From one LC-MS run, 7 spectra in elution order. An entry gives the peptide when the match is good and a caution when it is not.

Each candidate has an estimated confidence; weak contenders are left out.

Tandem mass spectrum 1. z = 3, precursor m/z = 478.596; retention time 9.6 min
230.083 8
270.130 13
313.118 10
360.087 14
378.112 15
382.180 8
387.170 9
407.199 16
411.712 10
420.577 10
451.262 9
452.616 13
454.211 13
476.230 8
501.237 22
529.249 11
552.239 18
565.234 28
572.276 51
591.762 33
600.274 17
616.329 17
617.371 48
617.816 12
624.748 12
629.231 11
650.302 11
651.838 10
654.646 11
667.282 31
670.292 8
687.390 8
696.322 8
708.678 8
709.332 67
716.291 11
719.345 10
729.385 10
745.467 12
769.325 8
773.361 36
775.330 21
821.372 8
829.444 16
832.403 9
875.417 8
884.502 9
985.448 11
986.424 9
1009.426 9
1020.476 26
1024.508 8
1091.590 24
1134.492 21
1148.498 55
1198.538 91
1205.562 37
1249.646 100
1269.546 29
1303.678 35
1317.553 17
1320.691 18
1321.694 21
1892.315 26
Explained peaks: 617.371 -> y6 | 745.467 -> y7 | 1091.590 -> y11 | 1249.646 -> y13 | 1320.691 -> y14 | 616.329 -> y13-H2O++ | 651.838 -> y14-H2O++ | 1321.694 -> y14 13C
Rank 1: LAGTSGSDKGLSGKR (prob. 0.90)
Monoisotopic mass: 1432.7634 Da; Intensity explained: 19%; Cleavages seen: 5 of 14; Protein: Thymocyte nuclear protein 1 (THYN1, Q9P016)

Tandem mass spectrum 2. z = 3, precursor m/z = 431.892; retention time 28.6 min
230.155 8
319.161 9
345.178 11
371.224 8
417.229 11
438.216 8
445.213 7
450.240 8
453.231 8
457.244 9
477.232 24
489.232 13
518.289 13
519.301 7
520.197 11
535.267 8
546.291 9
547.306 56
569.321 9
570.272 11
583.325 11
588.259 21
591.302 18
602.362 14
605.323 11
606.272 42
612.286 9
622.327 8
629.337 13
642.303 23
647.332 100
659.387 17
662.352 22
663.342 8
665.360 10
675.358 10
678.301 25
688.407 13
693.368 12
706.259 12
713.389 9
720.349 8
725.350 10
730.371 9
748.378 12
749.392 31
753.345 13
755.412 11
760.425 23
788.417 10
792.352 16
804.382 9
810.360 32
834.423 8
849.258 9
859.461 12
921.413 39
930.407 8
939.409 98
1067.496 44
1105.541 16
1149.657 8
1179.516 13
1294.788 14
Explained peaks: 477.232 -> y4 | 606.272 -> y5 | 753.345 -> y6 | 810.360 -> y7 | 939.409 -> y8 | 1067.496 -> y9 | 688.407 -> b6 | 345.178 -> y3-H2O | 588.259 -> y5-H2O | 792.352 -> y7-H2O | 921.413 -> y8-H2O | 457.244 -> b8-H2O++
Rank 1: LLKEGFENESK (prob. 0.99)
Monoisotopic mass: 1292.6612 Da; Intensity explained: 33%; Cleavages seen: 6 of 10; Protein: Guanylate-binding protein 2 (GBP2, P32456)

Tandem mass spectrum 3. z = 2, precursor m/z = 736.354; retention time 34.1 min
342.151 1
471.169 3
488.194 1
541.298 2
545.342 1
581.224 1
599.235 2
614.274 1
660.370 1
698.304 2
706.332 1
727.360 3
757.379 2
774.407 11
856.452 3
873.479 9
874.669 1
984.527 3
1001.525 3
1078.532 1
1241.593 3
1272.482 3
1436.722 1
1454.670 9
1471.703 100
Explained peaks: 545.342 -> y4 | 660.370 -> y5 | 774.407 -> y6 | 873.479 -> y7 | 1001.525 -> y8 | 471.169 -> b4 | 599.235 -> b5 | 698.304 -> b6 | 757.379 -> y6-NH3 | 856.452 -> y7-NH3 | 984.527 -> y8-NH3 | 1241.593 -> y10-H2O | 581.224 -> b5-H2O | 727.360 -> p-H2O++ | 1471.703 -> p
Rank 1: (-17.03)-QTEEQVNDLKER (prob. 0.90)
Monoisotopic mass: 1470.6951 Da; Intensity explained: 87%; Cleavages seen: 5 of 11; Protein: Nucleoprotein TPR (TPR, P12270)

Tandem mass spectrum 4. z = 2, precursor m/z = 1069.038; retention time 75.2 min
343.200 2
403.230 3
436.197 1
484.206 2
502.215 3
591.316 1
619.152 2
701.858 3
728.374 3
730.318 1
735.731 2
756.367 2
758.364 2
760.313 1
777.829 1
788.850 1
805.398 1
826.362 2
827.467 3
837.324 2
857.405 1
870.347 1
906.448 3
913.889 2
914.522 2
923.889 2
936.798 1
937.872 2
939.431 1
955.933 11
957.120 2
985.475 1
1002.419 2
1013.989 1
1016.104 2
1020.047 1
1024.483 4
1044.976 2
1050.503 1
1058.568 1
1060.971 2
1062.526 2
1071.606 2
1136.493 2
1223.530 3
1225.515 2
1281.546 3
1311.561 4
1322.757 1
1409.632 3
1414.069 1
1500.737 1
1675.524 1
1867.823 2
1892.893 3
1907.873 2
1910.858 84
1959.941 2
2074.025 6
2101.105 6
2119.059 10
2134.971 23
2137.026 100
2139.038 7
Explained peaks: 403.230 -> y3 | 805.398 -> y7 | 906.448 -> y8 | 1136.493 -> y10 | 1223.530 -> y11 | 1409.632 -> y13 | 1910.858 -> y18 | 955.933 -> y18++ | 827.467 -> b8 | 1959.941 -> y19-CH4SO | 2137.026 -> p
Rank 1: ILPGSM(+15.99)IVSSDDTVDSTIDR (prob. 0.90)
Monoisotopic mass: 2136.0256 Da; Intensity explained: 60%; Cleavages seen: 8 of 19; Protein: Lariat debranching enzyme (DBR1, Q9UK59)

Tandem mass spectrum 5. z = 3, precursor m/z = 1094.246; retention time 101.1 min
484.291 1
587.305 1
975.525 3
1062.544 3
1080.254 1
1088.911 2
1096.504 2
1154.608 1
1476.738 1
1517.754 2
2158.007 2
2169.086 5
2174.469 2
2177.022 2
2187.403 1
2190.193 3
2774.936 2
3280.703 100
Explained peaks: 484.291 -> y4 | 975.525 -> y9 | 1062.544 -> y10 | 1476.738 -> y14 | 3280.703 -> p
Rank 1: SLSPIIGKDVLTSTYGATAETLSTSTTTHVTK (prob. 0.60)

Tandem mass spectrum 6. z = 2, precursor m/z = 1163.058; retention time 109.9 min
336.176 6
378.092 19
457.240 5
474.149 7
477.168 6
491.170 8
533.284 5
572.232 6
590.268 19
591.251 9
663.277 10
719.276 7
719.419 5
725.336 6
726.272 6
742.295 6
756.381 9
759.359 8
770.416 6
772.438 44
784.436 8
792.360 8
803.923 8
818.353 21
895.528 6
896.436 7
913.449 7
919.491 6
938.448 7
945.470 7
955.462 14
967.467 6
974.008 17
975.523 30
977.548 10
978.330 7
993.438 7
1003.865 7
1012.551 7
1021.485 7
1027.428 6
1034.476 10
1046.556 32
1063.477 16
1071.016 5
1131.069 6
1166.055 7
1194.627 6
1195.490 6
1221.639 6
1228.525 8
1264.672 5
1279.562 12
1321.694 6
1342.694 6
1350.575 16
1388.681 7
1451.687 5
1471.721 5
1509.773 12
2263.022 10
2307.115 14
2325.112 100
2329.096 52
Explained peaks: 975.523 -> y8 | 1046.556 -> y9 | 1264.672 -> y11 | 803.923 -> y14++ | 378.092 -> b3 | 818.353 -> b7 | 1279.562 -> b11 | 1350.575 -> b12 | 457.240 -> y4-NH3 | 572.232 -> b5-H2O
Rank 1: DM(+15.99)DLVEVNEAFAPQYLAVER (prob. 0.90)
Monoisotopic mass: 2324.0995 Da; Intensity explained: 21%; Cleavages seen: 6 of 19; Protein: 3-ketoacyl-CoA thiolase, mitochondrial (ACAA2, P42765)

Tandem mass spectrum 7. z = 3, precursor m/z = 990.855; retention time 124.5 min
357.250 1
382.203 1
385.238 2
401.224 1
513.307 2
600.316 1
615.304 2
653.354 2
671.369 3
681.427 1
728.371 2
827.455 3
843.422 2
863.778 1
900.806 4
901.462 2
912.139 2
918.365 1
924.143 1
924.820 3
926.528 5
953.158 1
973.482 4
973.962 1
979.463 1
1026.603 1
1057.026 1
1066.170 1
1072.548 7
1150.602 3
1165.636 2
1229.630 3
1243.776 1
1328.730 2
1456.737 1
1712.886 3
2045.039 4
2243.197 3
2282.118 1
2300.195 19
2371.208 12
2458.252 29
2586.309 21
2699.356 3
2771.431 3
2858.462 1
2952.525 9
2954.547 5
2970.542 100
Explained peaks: 843.422 -> y6 | 1328.730 -> y11 | 973.482 -> y17++ | 2045.039 -> y18 | 1072.548 -> y19++ | 2243.197 -> y20 | 2300.195 -> y21 | 1150.602 -> y21++ | 2371.208 -> y22 | 2458.252 -> y23 | 1229.630 -> y23++ | 2586.309 -> y24 | 2699.356 -> y25 | 924.143 -> y26+++ | 953.158 -> y27+++ | 385.238 -> b4 | 513.307 -> b5 | 671.369 -> b7 | 827.455 -> b9 | 926.528 -> b10 | 653.354 -> b7-H2O | 357.250 -> a4 | 2970.542 -> p
Rank 1: ISALQSAGVVVSM(+15.99)SPAQLGTTIYKEFEK (prob. 0.90)
Monoisotopic mass: 2969.5420 Da; Intensity explained: 81%; Cleavages seen: 13 of 27; Protein: Succinate--CoA ligase [ADP/GDP-forming] subunit alpha, mitochondrial (SUCLG1, P53597)

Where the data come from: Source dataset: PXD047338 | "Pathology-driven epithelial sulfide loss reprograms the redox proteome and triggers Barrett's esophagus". In terms of species, the sample is from Homo sapiens. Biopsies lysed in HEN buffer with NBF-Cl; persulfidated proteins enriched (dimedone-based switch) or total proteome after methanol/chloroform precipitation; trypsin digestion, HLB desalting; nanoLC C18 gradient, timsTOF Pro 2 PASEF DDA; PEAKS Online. Conditions of this sample: material: esophageal biopsy. Protease for the digest: trypsin. MS used: timsTOF Pro 2.